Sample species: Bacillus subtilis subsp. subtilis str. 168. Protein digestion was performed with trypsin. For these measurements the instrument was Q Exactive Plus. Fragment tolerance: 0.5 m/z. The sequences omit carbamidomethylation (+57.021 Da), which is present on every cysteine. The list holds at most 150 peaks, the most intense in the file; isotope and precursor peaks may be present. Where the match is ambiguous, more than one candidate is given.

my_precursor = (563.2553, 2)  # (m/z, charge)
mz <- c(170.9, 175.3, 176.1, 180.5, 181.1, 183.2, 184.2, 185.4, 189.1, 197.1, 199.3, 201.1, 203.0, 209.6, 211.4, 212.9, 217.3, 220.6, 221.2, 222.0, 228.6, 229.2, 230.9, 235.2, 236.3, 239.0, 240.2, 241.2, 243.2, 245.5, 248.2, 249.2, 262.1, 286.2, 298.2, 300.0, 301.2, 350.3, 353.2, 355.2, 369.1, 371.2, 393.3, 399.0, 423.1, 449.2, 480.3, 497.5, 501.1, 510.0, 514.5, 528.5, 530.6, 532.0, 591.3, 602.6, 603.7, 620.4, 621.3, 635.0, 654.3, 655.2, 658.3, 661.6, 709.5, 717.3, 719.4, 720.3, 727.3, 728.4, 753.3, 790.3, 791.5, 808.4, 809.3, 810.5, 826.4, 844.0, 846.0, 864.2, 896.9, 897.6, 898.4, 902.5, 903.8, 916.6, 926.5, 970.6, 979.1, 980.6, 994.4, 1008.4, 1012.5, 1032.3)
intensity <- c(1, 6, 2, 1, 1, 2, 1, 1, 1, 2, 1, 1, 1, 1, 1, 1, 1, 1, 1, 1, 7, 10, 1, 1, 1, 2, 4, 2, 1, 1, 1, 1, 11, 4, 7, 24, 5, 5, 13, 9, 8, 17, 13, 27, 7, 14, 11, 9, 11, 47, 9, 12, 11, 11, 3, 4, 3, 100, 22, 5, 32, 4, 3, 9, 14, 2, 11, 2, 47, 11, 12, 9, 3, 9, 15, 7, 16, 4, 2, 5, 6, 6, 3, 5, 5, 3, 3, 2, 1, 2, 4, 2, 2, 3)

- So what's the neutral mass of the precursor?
  The expression (m/z − 1.00728) × 2 evaluates to 1124.496 Da.

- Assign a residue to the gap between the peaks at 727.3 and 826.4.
  Gap 99.1: valine (V), residue mass 99.1.

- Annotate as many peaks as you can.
  175.3: y1+ +R
262.1: y2+ +S
727.3: y6+
826.4: y7+ +V
449.2: y8++ +A
1012.5: y9+ +D
229.2: b2+ +LD
300.0: b3+ +A
399.0: b4+ +V
864.2: b8+
808.4: y7-H2O+
809.3: y7-NH3+
994.4: y9-H2O+
371.2: a4+
728.4: y6+ isotope

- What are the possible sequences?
  LDAVCASM(ox)SR
Chance of being right: 0.99

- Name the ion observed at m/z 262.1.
  m/z 262.1: y2+, the last 2 residues (SR), charge 1+.